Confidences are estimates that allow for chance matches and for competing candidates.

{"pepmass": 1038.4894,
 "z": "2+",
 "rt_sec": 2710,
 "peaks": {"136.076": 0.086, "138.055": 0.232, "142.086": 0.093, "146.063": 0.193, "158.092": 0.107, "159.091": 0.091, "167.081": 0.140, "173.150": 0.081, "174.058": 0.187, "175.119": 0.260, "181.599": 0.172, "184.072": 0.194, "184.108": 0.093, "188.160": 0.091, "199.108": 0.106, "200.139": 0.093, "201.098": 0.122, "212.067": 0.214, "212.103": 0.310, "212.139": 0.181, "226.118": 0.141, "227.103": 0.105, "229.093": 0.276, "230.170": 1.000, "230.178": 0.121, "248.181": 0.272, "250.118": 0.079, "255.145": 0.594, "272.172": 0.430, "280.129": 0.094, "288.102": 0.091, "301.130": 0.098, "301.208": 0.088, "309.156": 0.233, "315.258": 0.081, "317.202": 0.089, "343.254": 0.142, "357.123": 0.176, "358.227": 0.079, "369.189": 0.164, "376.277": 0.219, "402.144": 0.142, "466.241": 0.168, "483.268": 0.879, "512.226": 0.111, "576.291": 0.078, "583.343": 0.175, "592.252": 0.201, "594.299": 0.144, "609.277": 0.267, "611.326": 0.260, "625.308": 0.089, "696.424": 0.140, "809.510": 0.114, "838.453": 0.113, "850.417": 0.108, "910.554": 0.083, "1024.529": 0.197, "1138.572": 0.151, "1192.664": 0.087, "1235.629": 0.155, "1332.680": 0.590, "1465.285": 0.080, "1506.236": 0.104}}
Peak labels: 175.12 [y1 +R], 272.17 [y2 +P], 483.27 [y4 +PN], 611.33 [y5 +Q], 838.45 [y7 +NI], 1024.53 [y8 +W], 1138.57 [y9 +N], 1235.63 [y10 +P], 1332.68 [y11 +P], 174.06 [b1 +[Acetyl]-M], 288.10 [b2 +N], 402.14 [b3 +N], 158.09 [y1-NH3], 255.15 [y2-NH3], 369.19 [y3-NH3], 466.24 [y4-NH3], 594.30 [y5-NH3], 146.06 [a1], 184.11 [PN-CO internal], 201.10 [NN-CO internal], 212.10 [PN internal], 226.12 [QP internal], 229.09 [NN internal], 301.13 [NW internal], 309.16 [PPN internal], 512.23 [PNWN internal], 609.28 [PPNWN internal], 625.31 [PNWNI internal], 159.09 [W immonium]
Best match: [Acetyl]-MNNLNDPPNWNIQPNPR (99%)
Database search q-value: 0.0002

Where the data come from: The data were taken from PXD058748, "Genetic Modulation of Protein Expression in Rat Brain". The biological source of the sample is Rattus norvegicus. Recorded for this sample: material: whole brain. For digestion, trypsin was used. Run on Orbitrap Fusion, fragmented with HCD.